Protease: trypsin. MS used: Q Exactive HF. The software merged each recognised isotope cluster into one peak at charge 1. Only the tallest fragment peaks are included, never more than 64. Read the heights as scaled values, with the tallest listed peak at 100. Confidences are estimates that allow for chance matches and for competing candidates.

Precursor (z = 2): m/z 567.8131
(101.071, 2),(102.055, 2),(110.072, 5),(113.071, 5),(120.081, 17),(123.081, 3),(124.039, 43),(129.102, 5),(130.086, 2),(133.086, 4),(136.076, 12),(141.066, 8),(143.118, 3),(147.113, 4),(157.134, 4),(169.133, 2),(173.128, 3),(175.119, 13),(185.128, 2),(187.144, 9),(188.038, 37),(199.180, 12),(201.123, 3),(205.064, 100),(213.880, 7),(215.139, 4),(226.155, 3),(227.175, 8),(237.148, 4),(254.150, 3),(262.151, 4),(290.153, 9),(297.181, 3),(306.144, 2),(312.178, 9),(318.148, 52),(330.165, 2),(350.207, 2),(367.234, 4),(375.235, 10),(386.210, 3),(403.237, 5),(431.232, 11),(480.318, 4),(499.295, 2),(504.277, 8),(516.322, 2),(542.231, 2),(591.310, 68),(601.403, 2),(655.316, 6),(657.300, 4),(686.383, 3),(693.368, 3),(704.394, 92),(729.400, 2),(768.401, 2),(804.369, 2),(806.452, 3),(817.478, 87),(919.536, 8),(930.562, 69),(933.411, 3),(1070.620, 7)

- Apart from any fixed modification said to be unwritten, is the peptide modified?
  Yes. Mods: oxidation on M2.

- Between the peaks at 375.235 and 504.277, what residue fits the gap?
  For a gap of 129.042, the match is glutamate (E), with residue mass 129.043.

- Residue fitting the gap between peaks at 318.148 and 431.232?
  Gap of 113.084 observed, consistent with residue mass 113.084 for leucine or isoleucine (L/I).

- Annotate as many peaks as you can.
  102.055,Imm-E
141.066,b(2)-CH4SO
173.128,int. LS-CO
175.119,y(1)
199.180,int. IL-CO
201.123,int. LS
205.064,b(2)
227.175,int. IL
254.150,b(3)-CH4SO
262.151,y(2)
290.153,a(3)
318.148,b(3)
330.165,int. LSE
367.234,b(4)-CH4SO
375.235,y(3)
403.237,a(4)
431.232,b(4)
480.318,b(5)-CH4SO
504.277,y(4)
591.310,y(5)
686.383,y(6)-H2O
704.394,y(6)
817.478,y(7)
930.562,y(8)

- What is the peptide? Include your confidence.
  GM[Oxidation]ILLSELSR
Chance of being right: 99%
Close rivals: none close

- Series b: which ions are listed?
  b2, b3 and b4.

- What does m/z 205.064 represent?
  You are looking at b(2) at m/z 205.064, which corresponds to the first 2 residues (GM), charge 1+.

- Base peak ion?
  Peak at m/z 205.064, assigned b(2): the first 2 residues (GM), charge 1+.

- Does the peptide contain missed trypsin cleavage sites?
  Missed sites: 0.